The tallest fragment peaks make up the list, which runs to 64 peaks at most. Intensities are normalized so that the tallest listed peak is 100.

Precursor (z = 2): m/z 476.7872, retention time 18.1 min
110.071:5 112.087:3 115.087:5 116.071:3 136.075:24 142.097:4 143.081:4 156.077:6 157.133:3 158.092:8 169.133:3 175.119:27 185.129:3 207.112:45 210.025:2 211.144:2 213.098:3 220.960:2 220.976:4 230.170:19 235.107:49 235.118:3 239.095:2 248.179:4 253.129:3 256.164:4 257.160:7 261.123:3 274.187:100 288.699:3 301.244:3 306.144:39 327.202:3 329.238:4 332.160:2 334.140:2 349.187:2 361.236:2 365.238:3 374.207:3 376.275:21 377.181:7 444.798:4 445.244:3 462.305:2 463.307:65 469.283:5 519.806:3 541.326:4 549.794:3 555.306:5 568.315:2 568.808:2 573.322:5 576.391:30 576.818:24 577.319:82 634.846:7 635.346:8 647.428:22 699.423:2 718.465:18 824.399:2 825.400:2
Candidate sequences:
- AYAALSK(+229.16)	98%
Modifications: a TMT 6/10/11-plex tag on K7; Matched intensity: 48%; From protein: Dinitrogenase iron-molybdenum cofactor biosynthesis protein (DQK91_17270, A0A6P1ZC03); Position in protein: 76-82; Protein's organism: Oceanidesulfovibrio marinus; Order not shown by the fragments: A1-Y2
Annotated peaks:
mz,ion
376.28,y1
463.31,y2
576.39,y3
647.43,y4
718.47,y5
235.11,b2
306.14,b3
377.18,b4
207.11,a2
349.19,a4
115.09,AA-CO internal
143.08,AA internal
157.13,AL-CO internal
185.13,AL internal
256.16,AAL internal
136.08,immonium Y
230.17,cleaved tag

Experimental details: This one is from Oceanidesulfovibrio marinus. The sample: run type: fraction series; strain: CS1; material: cells. Proteolytic enzyme: trypsin. Fragmentation was carried out by HCD, with Q Exactive Plus as the instrument.